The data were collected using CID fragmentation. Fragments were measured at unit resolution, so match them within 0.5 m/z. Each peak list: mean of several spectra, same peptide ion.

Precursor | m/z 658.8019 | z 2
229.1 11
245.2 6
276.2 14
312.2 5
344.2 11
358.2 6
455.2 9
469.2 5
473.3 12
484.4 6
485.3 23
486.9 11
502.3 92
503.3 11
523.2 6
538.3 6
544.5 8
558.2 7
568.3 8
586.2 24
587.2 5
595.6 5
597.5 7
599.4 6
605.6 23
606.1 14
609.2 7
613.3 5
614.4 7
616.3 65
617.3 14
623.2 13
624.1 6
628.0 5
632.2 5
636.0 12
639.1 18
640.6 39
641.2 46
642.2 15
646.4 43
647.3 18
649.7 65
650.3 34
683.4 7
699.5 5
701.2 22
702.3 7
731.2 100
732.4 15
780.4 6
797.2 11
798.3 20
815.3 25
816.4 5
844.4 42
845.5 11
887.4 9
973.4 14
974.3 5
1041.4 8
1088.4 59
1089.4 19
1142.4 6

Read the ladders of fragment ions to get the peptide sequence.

The precursor at m/z 658.8019, charge 2+, has a neutral mass of 1315.589 Da.

y series read C-terminus first; origin at water plus a proton (19.018):
y2 276.2: +257.2 = a gap that may be A + W, or E + K/Q, or R + T (this step gives no order)
y4 502.3: +226.1 = a gap that may be E + P, or L/I + L/I (this step gives no order)
y5 616.3: +114.0 = N
y6 731.2: +114.9 = D
y7 844.4: +113.2 = L/I
y8 973.4: +129.0 = E
y9 1088.4: +115.0 = D
Delta (MH+ - last y): 228.2 = a gap that may be D + L/I, or E + V, or M + P, or N + N (this step gives no order)

b series, N-terminal residue first, counted from a proton (1.007):
b2 229.1: +228.1 = a gap that may be D + L/I, or E + V, or M + P, or N + N (this step gives no order)
b3 344.2: +115.1 = D
b4 473.3: +129.1 = E
b5 586.2: +112.9 = L/I
b6 701.2: +115.0 = D
b7 815.3: +114.1 = N
b9 1041.4: +226.1 = a gap that may be E + P, or L/I + L/I (this step gives no order)
b10 1142.4: +101.0 = T
Delta mass, final b ion to full peptide (MH+ minus water): 156.2 = R

What the steps support is <228.1>DELDN<226.1>TR; they leave the rest open. L is written for L/I.

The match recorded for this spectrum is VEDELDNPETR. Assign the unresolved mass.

228.1: VE, 228.111 by calculation
226.1: PE, 226.095 by calculation
Calculated mass 1315.589 Da; observed 1315.589 Da.

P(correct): 99%
Annotated peaks: 276.2 y2; 502.3 y4; 616.3 y5; 731.2 y6; 844.4 y7; 973.4 y8; 1088.4 y9; 609.2 y10^2; 229.1 b2; 344.2 b3; 473.3 b4; 586.2 b5; 701.2 b6; 815.3 b7; 1041.4 b9; 1142.4 b10; 455.2 b4-18; 568.3 b5-18; 797.2 b7-18; 798.3 b7-17; 558.2 a5; 649.7 precursor-18^2; 503.3 y4 iso1; 587.2 b5 iso1; 617.3 y5 iso1; 702.3 b6 iso1; 816.4 b7 iso1; 845.5 y7 iso1; 974.3 y8 iso1; 1089.4 y9 iso1